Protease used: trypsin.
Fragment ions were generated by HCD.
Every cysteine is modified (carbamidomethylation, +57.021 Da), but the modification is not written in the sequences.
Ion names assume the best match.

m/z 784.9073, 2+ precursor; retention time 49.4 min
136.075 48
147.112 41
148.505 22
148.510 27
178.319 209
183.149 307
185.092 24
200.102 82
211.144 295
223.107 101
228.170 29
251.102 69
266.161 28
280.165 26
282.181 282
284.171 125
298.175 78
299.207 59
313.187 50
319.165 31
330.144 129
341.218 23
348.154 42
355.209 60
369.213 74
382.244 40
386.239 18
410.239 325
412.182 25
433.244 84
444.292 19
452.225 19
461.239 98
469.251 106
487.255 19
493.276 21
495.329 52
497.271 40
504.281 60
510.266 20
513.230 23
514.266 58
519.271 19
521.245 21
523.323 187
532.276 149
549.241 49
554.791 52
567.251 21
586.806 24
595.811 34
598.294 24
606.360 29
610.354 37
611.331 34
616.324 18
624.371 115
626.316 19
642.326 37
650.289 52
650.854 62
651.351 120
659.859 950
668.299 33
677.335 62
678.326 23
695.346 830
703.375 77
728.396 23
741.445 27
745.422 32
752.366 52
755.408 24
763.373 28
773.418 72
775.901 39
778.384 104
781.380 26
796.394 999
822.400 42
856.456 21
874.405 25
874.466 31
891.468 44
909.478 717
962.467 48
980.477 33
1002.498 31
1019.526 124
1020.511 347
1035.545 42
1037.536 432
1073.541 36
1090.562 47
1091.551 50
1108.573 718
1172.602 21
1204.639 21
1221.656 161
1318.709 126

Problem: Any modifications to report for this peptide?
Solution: No, nothing to report.

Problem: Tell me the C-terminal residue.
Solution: Lysine (K).

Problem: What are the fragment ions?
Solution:
136.075	Y immonium
147.112	y1
183.149	int. PL-CO
185.092	int. SP
200.102	int. AQ
211.144	int. PL
223.107	a2
251.102	b2
266.161	y2-H2O
280.165	int. SPL-H2O
282.181	int. PLA
284.171	y2
298.175	int. SPL
313.187	int. LAQ
330.144	b3-H2O
348.154	b3
355.209	y3
369.213	int. SPLA
410.239	int. PLAQ
412.182	int. PENA
433.244	a4
452.225	y4-NH3
461.239	b4
469.251	y4
504.281	a5
510.266	y9-H2O^2
514.266	b5-H2O
519.271	y9^2
523.323	int. PLAQI
532.276	b5
549.241	int. PENAH
554.791	y10^2
598.294	y5
611.331	y11^2
624.371	int. PLAQIT
642.326	b6-H2O
650.854	y12-H2O^2
651.351	y12-NH3^2
659.859	y12^2
677.335	y6-H2O
678.326	y6-NH3
695.346	y6
703.375	y13^2
745.422	a7
755.408	b7-H2O
773.418	b7
775.901	precursor-H2O^2
778.384	y7-H2O
796.394	y7
856.456	b8-H2O
874.466	b8
891.468	y8-H2O
909.478	y8
1019.526	y9-H2O
1020.511	y9-NH3
1037.536	y9
1090.562	y10-H2O
1091.551	y10-NH3
1108.573	y10
1204.639	y11-NH3
1221.656	y11
1318.709	y12

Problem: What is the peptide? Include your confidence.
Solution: YSPLAQITPENAHK
Chance of being right: 0.99

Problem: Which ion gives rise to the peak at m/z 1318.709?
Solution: Ion: y12. m/z: 1318.709. Corresponds to the last 12 residues (PLAQITPENAHK), charge 1+.